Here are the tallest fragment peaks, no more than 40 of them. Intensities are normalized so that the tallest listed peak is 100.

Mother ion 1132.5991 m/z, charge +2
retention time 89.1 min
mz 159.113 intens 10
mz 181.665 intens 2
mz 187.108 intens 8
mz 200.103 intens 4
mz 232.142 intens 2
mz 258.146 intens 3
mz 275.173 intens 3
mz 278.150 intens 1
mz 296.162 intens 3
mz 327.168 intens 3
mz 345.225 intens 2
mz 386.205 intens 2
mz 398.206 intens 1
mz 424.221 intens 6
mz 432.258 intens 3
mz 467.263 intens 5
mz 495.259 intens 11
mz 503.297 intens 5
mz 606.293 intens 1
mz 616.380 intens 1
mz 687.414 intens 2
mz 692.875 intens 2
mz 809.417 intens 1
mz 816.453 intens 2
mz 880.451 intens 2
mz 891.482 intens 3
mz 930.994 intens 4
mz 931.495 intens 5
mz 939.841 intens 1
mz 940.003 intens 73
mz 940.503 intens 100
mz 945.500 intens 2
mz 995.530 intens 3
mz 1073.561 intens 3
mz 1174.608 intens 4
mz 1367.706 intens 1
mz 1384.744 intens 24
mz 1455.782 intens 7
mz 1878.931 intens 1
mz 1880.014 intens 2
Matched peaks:
940.50 y18(2+)+i
940.00 y18(2+)
1384.74 y13
495.26 int PPTQA
159.11 a2
187.11 b2
1455.78 y14
424.22 int QPPT
503.30 y5
931.50 y18-NH3(2+)
1174.61 y11
930.99 y18-H2O(2+)
200.10 int AQ
995.53 y19-NH3(2+)
432.26 y4
327.17 int PTQ
258.15 b3
296.16 int PPT
1073.56 y10
891.48 y17(2+)
880.45 b9
687.41 y7
816.45 y8
345.23 y3
692.88 y13(2+)
386.21 b4
945.50 y9
232.14 y2
398.21 int PTQA
278.15 int PPT-H2O
809.42 b8
616.38 y6
1367.71 y13-NH3
Proposed sequence: SVAQPPTQAPLTQEEAIASLGR, probability 99%
PTMs: none
Species: Mycobacterium tuberculosis
Measured neutral mass: 2263.184 Da
Stretches of unproven order: S1-V2, P6-Q8, P10-L11, G21-R22

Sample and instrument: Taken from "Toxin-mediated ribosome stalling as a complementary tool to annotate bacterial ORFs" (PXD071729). The sample was sourced from Mycobacterium tuberculosis H37Rv. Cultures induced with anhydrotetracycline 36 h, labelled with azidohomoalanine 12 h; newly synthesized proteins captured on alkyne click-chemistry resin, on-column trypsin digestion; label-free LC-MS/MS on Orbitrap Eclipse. Protease: trypsin. The experiment used Orbitrap Eclipse as its mass spectrometer.